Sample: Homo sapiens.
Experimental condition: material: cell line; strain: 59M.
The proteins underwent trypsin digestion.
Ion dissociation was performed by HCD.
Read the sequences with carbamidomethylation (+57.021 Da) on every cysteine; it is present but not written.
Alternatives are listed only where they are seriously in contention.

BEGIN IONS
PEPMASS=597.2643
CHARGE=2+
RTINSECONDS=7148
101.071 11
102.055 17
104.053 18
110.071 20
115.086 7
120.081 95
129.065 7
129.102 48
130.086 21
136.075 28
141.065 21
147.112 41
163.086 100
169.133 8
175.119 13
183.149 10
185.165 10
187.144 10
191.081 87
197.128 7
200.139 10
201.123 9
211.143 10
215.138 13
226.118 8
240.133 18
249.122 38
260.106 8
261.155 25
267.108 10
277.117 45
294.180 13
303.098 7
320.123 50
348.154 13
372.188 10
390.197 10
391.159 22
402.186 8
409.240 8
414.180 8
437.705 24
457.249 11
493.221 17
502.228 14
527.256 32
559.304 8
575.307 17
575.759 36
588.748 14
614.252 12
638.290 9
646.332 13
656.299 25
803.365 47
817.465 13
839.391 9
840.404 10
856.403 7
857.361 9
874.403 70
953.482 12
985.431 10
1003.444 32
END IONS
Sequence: (+43.01)-FEAFEHENK
Certainty: 99%
PTMs: carbamylation on the N-terminus | Theoretical neutral mass: 1192.5149 Da | Precursor error: -0.7 ppm | Observed mass: 1192.514 Da
Fragment assignments: immonium E = 102.055 | immonium H = 110.071 | immonium F = 120.081 | y(1)-H2O = 129.102 | y(1)-NH3 = 130.086 | y(1) = 147.112 | a(1) = 163.086 | b(1) = 191.081 | internal-FE-CO = 249.122 | y(2) = 261.155 | internal-EH = 267.108 | internal-FE = 277.117 | b(2) = 320.123 | internal-EAF = 348.154 | y(3)-H2O = 372.188 | y(3) = 390.197 | b(3) = 391.159 | y(6)^2 = 402.186 | y(7)^2 = 437.705 | y(8)-H2O^2 = 493.221 | y(8)^2 = 502.228 | y(4) = 527.256 | prec-NH3^2 = 588.748 | y(5)-H2O = 638.290 | y(5) = 656.299 | y(6) = 803.365 | y(7) = 874.403 | y(8)-H2O = 985.431 | y(8) = 1003.444